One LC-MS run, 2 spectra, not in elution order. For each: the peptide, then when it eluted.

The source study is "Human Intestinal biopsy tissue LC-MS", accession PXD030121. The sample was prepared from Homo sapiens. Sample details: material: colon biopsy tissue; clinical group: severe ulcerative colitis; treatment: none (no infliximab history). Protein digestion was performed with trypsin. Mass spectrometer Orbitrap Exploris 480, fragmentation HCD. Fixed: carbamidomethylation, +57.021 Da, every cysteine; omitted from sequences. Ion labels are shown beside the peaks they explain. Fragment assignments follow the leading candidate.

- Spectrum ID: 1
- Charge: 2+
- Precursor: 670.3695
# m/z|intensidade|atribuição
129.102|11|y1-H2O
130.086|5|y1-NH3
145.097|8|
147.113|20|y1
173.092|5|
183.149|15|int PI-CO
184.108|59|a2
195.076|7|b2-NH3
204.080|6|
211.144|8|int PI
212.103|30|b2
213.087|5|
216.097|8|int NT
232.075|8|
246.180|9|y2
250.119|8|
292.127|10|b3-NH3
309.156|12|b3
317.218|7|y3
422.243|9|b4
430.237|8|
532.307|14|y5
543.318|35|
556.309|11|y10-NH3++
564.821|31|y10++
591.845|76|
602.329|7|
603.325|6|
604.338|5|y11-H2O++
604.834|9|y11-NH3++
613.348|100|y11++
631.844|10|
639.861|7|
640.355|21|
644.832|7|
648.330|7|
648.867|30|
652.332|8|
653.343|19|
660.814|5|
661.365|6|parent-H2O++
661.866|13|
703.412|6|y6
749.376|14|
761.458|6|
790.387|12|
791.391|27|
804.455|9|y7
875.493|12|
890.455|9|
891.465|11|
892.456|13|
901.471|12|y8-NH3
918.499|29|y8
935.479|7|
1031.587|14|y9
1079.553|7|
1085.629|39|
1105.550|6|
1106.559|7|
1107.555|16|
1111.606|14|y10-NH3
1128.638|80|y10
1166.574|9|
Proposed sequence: NPPINTK(carb)SQAVK 0.90
Eluted at 15.1 min

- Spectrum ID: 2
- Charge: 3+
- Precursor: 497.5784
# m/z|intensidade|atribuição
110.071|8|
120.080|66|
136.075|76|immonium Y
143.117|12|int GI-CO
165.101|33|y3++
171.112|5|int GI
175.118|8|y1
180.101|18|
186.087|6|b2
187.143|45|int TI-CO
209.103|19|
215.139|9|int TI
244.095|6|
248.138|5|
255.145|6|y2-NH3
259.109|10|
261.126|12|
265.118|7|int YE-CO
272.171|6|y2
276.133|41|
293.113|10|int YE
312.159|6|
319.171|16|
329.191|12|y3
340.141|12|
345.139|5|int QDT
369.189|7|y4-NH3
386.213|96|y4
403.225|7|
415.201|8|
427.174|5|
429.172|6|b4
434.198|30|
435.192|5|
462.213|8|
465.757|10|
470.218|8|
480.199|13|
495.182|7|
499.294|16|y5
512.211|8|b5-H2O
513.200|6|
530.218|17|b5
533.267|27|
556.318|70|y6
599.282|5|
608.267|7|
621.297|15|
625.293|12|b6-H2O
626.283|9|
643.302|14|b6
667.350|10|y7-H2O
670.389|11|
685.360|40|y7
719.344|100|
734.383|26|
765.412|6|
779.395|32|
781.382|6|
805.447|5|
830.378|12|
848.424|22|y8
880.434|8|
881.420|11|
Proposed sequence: ANQDTIYEGIGGPR 0.99
Eluted at 32.1 min